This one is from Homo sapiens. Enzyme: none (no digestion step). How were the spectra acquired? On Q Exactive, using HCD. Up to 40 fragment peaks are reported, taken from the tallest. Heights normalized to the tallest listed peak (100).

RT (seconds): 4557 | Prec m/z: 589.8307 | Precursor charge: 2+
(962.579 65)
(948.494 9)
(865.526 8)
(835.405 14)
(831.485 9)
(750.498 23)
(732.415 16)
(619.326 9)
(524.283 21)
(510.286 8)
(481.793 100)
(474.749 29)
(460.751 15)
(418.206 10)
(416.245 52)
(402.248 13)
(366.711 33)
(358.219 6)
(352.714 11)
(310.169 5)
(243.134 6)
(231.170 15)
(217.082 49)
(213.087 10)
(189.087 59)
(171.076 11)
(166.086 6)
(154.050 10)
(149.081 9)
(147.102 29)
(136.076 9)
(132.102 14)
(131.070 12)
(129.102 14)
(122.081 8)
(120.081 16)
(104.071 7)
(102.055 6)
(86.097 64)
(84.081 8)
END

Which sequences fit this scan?
  SEPDLRHLVL - confident

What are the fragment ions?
{"L/I immonium": 86.097, "E immonium": 102.055, "y(1)": 132.102, "a(2)": 189.087, "internal PD": 213.087, "b(2)": 217.082, "y(2)": 231.170, "b(7) 2+": 418.206, "b(8) 2+": 474.749, "y(8) 2+": 481.793, "b(9) 2+": 524.283, "internal PDLRHL": 732.415, "y(6)": 750.498, "b(7)": 835.405, "y(7)": 865.526, "b(8)": 948.494, "y(8)": 962.579}